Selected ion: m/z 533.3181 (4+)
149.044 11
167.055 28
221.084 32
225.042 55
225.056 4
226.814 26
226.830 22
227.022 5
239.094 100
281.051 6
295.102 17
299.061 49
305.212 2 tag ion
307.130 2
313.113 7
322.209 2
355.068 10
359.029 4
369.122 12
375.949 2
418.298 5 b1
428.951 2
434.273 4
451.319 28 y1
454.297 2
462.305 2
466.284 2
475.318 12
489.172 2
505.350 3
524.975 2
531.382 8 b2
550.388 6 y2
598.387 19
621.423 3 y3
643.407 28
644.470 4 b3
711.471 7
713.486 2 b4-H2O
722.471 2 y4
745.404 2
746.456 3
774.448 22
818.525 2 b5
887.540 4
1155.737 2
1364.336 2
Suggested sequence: (+304.21)-ILLSSMMGSAITAVK(+304.21), 0.90
Modifications: a TMTpro tag on the N-terminus and a TMTpro tag on K15
Explained intensity: 11%
Backbone bonds with an ion: 8 of 14
Protein's organism: Bdellovibrio bacteriovorus

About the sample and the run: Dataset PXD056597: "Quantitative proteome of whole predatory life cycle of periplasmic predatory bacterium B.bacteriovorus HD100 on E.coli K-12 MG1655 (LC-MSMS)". Taxon: Bdellovibrio bacteriovorus HD100. Recorded for this sample: strain: HD100 and K-12 MG1655; material: cell pellet; genotype: wild type; medium: Ca/HEPES buffer. Enzymatic digestion was performed using trypsin. Mass spectrometer used: Orbitrap Fusion Lumos.